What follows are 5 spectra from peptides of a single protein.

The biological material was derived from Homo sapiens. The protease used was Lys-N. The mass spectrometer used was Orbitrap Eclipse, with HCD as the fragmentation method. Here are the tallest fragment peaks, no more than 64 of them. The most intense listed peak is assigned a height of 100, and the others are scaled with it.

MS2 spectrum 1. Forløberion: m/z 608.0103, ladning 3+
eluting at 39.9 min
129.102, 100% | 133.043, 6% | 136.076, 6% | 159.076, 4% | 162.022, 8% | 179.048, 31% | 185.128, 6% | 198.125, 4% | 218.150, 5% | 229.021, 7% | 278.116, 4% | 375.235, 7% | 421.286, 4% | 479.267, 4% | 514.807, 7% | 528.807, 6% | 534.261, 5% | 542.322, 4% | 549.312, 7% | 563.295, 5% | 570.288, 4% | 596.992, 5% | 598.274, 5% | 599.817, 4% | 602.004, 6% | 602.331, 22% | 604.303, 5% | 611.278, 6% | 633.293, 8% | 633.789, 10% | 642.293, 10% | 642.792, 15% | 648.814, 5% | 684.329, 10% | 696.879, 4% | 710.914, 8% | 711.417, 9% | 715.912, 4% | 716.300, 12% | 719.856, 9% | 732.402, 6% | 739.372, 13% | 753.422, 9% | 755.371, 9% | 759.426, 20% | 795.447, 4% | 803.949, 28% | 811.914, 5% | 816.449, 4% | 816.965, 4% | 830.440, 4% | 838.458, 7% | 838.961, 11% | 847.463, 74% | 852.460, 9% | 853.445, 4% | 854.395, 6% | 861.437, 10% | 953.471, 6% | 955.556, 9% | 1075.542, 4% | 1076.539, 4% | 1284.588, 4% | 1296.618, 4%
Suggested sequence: KSTLARVIVDKYRDGT, 99%
Explained peaks:
129.102, 100% (none) | 133.043, 6% (none) | 136.076, 6% (immonium Y) | 159.076, 4% (y2-H2O) | 162.022, 8% (none) | 179.048, 31% (none) | 185.128, 6% (none) | 198.125, 4% (b2-H2O) | 218.150, 5% (none) | 229.021, 7% (none) | 278.116, 4% (none) | 375.235, 7% (none) | 421.286, 4% (none) | 479.267, 4% (none) | 514.807, 7% (none) | 528.807, 6% (none) | 534.261, 5% (none) | 542.322, 4% (b10^2+) | 549.312, 7% (none) | 563.295, 5% (internal-DKYR) | 570.288, 4% (none) | 596.992, 5% (none) | 598.274, 5% (none) | 599.817, 4% (none) | 602.004, 6% (precursor-H2O^3+) | 602.331, 22% (precursor-NH3^3+) | 604.303, 5% (none) | 611.278, 6% (y5) | 633.293, 8% (none) | 633.789, 10% (none) | 642.293, 10% (none) | 642.792, 15% (none) | 648.814, 5% (none) | 684.329, 10% (none) | 696.879, 4% (y12^2+) | 710.914, 8% (none) | 711.417, 9% (none) | 715.912, 4% (none) | 716.300, 12% (none) | 719.856, 9% (none) | 732.402, 6% (none) | 739.372, 13% (y6) | 753.422, 9% (y13^2+) | 755.371, 9% (none) | 759.426, 20% (none) | 795.447, 4% (y14-NH3^2+) | 803.949, 28% (y14^2+) | 811.914, 5% (none) | 816.449, 4% (none) | 816.965, 4% (none) | 830.440, 4% (none) | 838.458, 7% (y15-H2O^2+) | 838.961, 11% (y15-NH3^2+) | 847.463, 74% (y15^2+) | 852.460, 9% (none) | 853.445, 4% (none) | 854.395, 6% (y7) | 861.437, 10% (none) | 953.471, 6% (y8) | 955.556, 9% (none) | 1075.542, 4% (none) | 1076.539, 4% (none) | 1284.588, 4% (none) | 1296.618, 4% (none)

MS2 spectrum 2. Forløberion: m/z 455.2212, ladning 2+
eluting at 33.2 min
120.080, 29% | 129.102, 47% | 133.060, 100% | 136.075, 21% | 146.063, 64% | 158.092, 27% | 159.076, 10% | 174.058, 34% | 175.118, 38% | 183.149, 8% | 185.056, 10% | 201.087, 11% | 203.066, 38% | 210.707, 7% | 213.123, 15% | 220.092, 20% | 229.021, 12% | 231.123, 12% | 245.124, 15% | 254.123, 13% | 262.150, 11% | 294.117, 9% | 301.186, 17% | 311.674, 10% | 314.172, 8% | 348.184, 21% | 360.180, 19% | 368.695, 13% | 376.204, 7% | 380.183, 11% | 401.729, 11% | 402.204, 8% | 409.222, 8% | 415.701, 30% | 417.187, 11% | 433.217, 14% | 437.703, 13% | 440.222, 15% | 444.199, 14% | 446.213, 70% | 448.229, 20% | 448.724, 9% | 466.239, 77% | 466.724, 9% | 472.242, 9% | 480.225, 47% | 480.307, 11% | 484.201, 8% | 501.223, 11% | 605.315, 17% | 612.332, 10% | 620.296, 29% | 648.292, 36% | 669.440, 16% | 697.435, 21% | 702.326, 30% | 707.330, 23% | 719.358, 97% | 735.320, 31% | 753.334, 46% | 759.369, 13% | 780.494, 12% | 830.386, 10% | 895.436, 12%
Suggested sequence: (+42.01)-MNRGFSR, 99%
Explained peaks:
120.080, 29% (immonium F) | 129.102, 47% (none) | 133.060, 100% (none) | 136.075, 21% (none) | 146.063, 64% (a1) | 158.092, 27% (y1-NH3) | 159.076, 10% (none) | 174.058, 34% (b1) | 175.118, 38% (y1) | 183.149, 8% (none) | 185.056, 10% (none) | 201.087, 11% (none) | 203.066, 38% (none) | 210.707, 7% (none) | 213.123, 15% (none) | 220.092, 20% (none) | 229.021, 12% (none) | 231.123, 12% (none) | 245.124, 15% (y2-NH3) | 254.123, 13% (none) | 262.150, 11% (y2) | 294.117, 9% (none) | 301.186, 17% (none) | 311.674, 10% (y5^2+) | 314.172, 8% (none) | 348.184, 21% (none) | 360.180, 19% (y6-NH3^2+) | 368.695, 13% (y6^2+) | 376.204, 7% (none) | 380.183, 11% (none) | 401.729, 11% (none) | 402.204, 8% (none) | 409.222, 8% (y3) | 415.701, 30% (none) | 417.187, 11% (none) | 433.217, 14% (none) | 437.703, 13% (none) | 440.222, 15% (none) | 444.199, 14% (b3) | 446.213, 70% (precursor-H2O^2+) | 448.229, 20% (y4-H2O) | 448.724, 9% (none) | 466.239, 77% (y4) | 466.724, 9% (none) | 472.242, 9% (none) | 480.225, 47% (none) | 480.307, 11% (none) | 484.201, 8% (b4-NH3) | 501.223, 11% (b4) | 605.315, 17% (y5-NH3) | 612.332, 10% (none) | 620.296, 29% (a5) | 648.292, 36% (b5) | 669.440, 16% (none) | 697.435, 21% (none) | 702.326, 30% (none) | 707.330, 23% (a6) | 719.358, 97% (y6-NH3) | 735.320, 31% (b6) | 753.334, 46% (none) | 759.369, 13% (none) | 780.494, 12% (none) | 830.386, 10% (none) | 895.436, 12% (none)

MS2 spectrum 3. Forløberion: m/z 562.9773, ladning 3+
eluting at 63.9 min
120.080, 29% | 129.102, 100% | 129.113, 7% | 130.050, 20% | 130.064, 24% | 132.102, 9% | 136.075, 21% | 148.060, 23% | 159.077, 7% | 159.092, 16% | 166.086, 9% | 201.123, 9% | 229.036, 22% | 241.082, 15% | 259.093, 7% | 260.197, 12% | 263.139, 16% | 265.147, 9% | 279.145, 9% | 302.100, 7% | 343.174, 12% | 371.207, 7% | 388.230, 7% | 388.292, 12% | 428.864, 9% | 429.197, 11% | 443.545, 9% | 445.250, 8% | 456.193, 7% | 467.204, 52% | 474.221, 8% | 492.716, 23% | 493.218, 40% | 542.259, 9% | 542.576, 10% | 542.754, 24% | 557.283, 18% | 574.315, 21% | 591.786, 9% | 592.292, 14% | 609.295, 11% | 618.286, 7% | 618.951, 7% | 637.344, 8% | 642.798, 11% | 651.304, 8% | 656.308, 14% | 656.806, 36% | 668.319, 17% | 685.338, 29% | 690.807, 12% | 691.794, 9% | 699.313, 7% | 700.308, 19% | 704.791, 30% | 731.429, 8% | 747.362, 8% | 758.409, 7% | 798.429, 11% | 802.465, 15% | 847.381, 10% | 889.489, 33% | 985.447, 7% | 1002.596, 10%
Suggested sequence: KNQWQLSADDLKKL, 99%
Explained peaks:
120.080, 29% (none) | 129.102, 100% (none) | 129.113, 7% (none) | 130.050, 20% (none) | 130.064, 24% (none) | 132.102, 9% (y1) | 136.075, 21% (none) | 148.060, 23% (none) | 159.077, 7% (none) | 159.092, 16% (immonium W) | 166.086, 9% (none) | 201.123, 9% (none) | 229.036, 22% (none) | 241.082, 15% (none) | 259.093, 7% (none) | 260.197, 12% (y2) | 263.139, 16% (none) | 265.147, 9% (none) | 279.145, 9% (b4^2+) | 302.100, 7% (internal-ADD) | 343.174, 12% (b5^2+) | 371.207, 7% (b3) | 388.230, 7% (none) | 388.292, 12% (y3) | 428.864, 9% (none) | 429.197, 11% (none) | 443.545, 9% (none) | 445.250, 8% (y8^2+) | 456.193, 7% (none) | 467.204, 52% (none) | 474.221, 8% (none) | 492.716, 23% (none) | 493.218, 40% (none) | 542.259, 9% (none) | 542.576, 10% (none) | 542.754, 24% (none) | 557.283, 18% (b4) | 574.315, 21% (none) | 591.786, 9% (none) | 592.292, 14% (none) | 609.295, 11% (none) | 618.286, 7% (none) | 618.951, 7% (none) | 637.344, 8% (none) | 642.798, 11% (none) | 651.304, 8% (none) | 656.308, 14% (none) | 656.806, 36% (none) | 668.319, 17% (b5-NH3) | 685.338, 29% (b5) | 690.807, 12% (none) | 691.794, 9% (none) | 699.313, 7% (none) | 700.308, 19% (none) | 704.791, 30% (none) | 731.429, 8% (y6) | 747.362, 8% (none) | 758.409, 7% (none) | 798.429, 11% (b6) | 802.465, 15% (y7) | 847.381, 10% (none) | 889.489, 33% (y8) | 985.447, 7% (none) | 1002.596, 10% (none)

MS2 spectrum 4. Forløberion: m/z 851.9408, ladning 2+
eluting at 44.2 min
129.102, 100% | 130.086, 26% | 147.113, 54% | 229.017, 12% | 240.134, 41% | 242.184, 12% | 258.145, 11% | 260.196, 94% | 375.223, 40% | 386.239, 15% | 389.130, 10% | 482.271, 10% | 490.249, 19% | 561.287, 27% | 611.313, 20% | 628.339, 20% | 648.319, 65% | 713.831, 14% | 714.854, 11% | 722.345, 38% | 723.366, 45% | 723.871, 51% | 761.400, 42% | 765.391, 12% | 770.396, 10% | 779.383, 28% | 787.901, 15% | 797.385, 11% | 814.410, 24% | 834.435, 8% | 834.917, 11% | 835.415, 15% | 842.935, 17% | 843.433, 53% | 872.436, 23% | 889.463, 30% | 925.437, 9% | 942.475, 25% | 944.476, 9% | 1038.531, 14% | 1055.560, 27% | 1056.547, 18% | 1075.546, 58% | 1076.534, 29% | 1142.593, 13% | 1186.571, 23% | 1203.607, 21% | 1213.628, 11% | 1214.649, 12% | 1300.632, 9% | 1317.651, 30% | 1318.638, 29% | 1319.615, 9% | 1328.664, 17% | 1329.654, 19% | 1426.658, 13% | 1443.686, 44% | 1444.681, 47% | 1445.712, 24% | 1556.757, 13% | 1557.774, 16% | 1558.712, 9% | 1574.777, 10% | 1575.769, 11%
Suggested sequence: KEKNQWQLSADDLK, 99%
Explained peaks:
129.102, 100% (y1-H2O) | 130.086, 26% (y1-NH3) | 147.113, 54% (y1) | 229.017, 12% (none) | 240.134, 41% (b2-H2O) | 242.184, 12% (y2-H2O) | 258.145, 11% (b2) | 260.196, 94% (y2) | 375.223, 40% (y3) | 386.239, 15% (b3) | 389.130, 10% (internal-SADD) | 482.271, 10% (b4-H2O) | 490.249, 19% (y4) | 561.287, 27% (y5) | 611.313, 20% (b5-NH3) | 628.339, 20% (b5) | 648.319, 65% (y6) | 713.831, 14% (b12-NH3^2+) | 714.854, 11% (y12-NH3^2+) | 722.345, 38% (b12^2+) | 723.366, 45% (y12^2+) | 723.871, 51% (y12^2+ isotope) | 761.400, 42% (y7) | 765.391, 12% (none) | 770.396, 10% (none) | 779.383, 28% (y13-NH3^2+) | 787.901, 15% (y13^2+) | 797.385, 11% (b6-NH3) | 814.410, 24% (b6) | 834.435, 8% (none) | 834.917, 11% (none) | 835.415, 15% (none) | 842.935, 17% (precursor-H2O^2+) | 843.433, 53% (precursor-NH3^2+) | 872.436, 23% (y8-NH3) | 889.463, 30% (y8) | 925.437, 9% (none) | 942.475, 25% (b7) | 944.476, 9% (none) | 1038.531, 14% (b8-NH3) | 1055.560, 27% (b8) | 1056.547, 18% (none) | 1075.546, 58% (y9) | 1076.534, 29% (none) | 1142.593, 13% (b9) | 1186.571, 23% (y10-NH3) | 1203.607, 21% (y10) | 1213.628, 11% (b10) | 1214.649, 12% (none) | 1300.632, 9% (none) | 1317.651, 30% (y11) | 1318.638, 29% (none) | 1319.615, 9% (none) | 1328.664, 17% (b11) | 1329.654, 19% (none) | 1426.658, 13% (b12-NH3) | 1443.686, 44% (b12) | 1444.681, 47% (b12 isotope) | 1445.712, 24% (none) | 1556.757, 13% (b13) | 1557.774, 16% (b13 isotope) | 1558.712, 9% (none) | 1574.777, 10% (y13) | 1575.769, 11% (y13 isotope)

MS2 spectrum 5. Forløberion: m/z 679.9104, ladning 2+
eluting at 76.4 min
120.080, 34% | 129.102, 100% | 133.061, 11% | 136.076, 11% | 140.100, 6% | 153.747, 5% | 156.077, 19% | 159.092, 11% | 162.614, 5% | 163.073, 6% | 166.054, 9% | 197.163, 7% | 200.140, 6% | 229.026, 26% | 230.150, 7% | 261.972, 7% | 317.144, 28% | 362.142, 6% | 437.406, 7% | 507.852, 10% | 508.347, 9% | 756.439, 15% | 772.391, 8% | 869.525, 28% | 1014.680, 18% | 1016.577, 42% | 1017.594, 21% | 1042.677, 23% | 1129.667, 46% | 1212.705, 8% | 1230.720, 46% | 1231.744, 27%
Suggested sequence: KTLFILRGLPGSG, 99%
Explained peaks:
120.080, 34% (immonium F) | 129.102, 100% (none) | 133.061, 11% (none) | 136.076, 11% (none) | 140.100, 6% (none) | 153.747, 5% (none) | 156.077, 19% (none) | 159.092, 11% (none) | 162.614, 5% (none) | 163.073, 6% (y2) | 166.054, 9% (none) | 197.163, 7% (none) | 200.140, 6% (none) | 229.026, 26% (none) | 230.150, 7% (b2) | 261.972, 7% (none) | 317.144, 28% (y4) | 362.142, 6% (none) | 437.406, 7% (none) | 507.852, 10% (none) | 508.347, 9% (none) | 756.439, 15% (y8) | 772.391, 8% (none) | 869.525, 28% (y9) | 1014.680, 18% (a9) | 1016.577, 42% (y10) | 1017.594, 21% (none) | 1042.677, 23% (b9) | 1129.667, 46% (y11) | 1212.705, 8% (y12-H2O) | 1230.720, 46% (y12) | 1231.744, 27% (none)

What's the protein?
2',3'-cyclic-nucleotide 3'-phosphodiesterase (CNP, P09543).

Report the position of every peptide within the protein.
MNRGFSR (1-7), KTLFILRGLPGSG (50-62), KSTLARVIVDKYRDGT (63-78), KEKNQWQLSADDLK (162-175), KNQWQLSADDLKKL (164-177).

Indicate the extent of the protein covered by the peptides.
12% of the protein: 52 of 421 residues.